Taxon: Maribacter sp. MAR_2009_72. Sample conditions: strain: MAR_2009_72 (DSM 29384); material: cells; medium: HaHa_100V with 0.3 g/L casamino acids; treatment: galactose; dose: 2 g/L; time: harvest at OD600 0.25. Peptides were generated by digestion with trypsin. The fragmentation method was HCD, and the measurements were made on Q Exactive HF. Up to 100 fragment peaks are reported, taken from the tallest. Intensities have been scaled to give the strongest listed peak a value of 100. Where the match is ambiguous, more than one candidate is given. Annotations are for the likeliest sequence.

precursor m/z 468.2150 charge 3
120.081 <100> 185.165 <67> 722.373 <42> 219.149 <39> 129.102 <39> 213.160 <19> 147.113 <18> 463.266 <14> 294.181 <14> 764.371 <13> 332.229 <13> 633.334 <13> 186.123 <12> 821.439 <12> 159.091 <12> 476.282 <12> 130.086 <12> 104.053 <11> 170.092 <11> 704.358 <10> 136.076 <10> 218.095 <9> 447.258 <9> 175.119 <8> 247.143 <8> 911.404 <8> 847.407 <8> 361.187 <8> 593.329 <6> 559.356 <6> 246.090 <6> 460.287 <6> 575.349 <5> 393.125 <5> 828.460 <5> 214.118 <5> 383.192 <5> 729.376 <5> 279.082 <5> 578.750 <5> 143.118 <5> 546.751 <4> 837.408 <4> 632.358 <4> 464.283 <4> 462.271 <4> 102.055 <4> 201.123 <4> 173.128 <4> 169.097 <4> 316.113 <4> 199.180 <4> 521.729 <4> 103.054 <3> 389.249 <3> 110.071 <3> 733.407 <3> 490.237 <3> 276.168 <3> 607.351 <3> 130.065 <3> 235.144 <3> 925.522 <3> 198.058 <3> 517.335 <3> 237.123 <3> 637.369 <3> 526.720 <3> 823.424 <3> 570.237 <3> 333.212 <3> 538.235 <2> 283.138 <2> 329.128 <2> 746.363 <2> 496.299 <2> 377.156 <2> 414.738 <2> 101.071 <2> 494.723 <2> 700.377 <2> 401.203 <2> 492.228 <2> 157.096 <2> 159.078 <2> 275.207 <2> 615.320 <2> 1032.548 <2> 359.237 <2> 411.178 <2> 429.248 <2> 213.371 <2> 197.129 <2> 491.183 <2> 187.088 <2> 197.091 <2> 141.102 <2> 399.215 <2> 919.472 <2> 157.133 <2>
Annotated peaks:
  147.113 y1
  275.207 y2
  332.229 y3
  447.258 y4
  633.334 y5
  764.371 y6
  911.404 y7
  521.729 y8²⁺
  578.750 y9²⁺
  247.143 b2
  361.187 b3
  492.228 b4
  129.102 y1-H2O
  130.086 y1-NH3
  429.248 y4-H2O
  615.320 y5-H2O
  746.363 y6-H2O
  847.407 y7-CH4SO
  546.751 y9-CH4SO²⁺
  570.237 y9-NH3²⁺
  219.149 a2
  393.125 internal-NMM[Oxidation]
  104.053 Imm-M
  120.081 Imm-F
  159.091 Imm-W
What it could be: {"FVNMM[Oxidation]MWDGKK": 0.98}
Chemical formula: C62H95N15O16S3
Calculated mass: 1401.6243 Da
Mass error: -0.8 ppm
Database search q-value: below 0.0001
Another precursor seems to contribute: LVEEGIFK/2 at m/z 467.77, with b2 213.160, y2 294.181, y4 464.283, y5 593.329, y6 722.373, y7 821.439